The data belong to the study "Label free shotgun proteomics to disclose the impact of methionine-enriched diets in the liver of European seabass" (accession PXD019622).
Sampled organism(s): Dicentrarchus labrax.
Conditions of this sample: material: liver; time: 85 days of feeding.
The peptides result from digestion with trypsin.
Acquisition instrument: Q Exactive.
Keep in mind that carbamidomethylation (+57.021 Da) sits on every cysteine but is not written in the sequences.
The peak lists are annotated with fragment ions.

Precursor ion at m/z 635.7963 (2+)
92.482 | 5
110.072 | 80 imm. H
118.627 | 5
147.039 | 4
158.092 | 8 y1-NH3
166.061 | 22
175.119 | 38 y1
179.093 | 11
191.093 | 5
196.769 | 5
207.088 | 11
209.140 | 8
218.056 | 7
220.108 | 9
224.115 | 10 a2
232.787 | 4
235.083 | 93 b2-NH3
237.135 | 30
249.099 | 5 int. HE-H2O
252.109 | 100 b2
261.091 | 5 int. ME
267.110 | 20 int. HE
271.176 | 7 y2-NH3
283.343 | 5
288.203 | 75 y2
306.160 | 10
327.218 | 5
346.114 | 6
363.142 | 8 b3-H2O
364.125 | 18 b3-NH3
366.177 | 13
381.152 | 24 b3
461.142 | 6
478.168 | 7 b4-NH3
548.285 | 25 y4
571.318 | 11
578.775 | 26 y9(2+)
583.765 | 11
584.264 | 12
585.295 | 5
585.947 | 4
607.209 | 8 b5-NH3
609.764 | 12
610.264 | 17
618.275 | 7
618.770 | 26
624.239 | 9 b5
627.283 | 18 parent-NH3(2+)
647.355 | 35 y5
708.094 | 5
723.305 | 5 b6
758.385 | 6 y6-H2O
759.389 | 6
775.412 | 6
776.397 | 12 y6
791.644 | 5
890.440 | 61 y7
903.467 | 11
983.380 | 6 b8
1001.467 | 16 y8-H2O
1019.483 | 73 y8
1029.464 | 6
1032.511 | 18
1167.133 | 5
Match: NHENEVMELR
Confidence: confident, 99%
Lower-ranked matches: none
PTMs: none
Precursor mass error: +0.7 ppm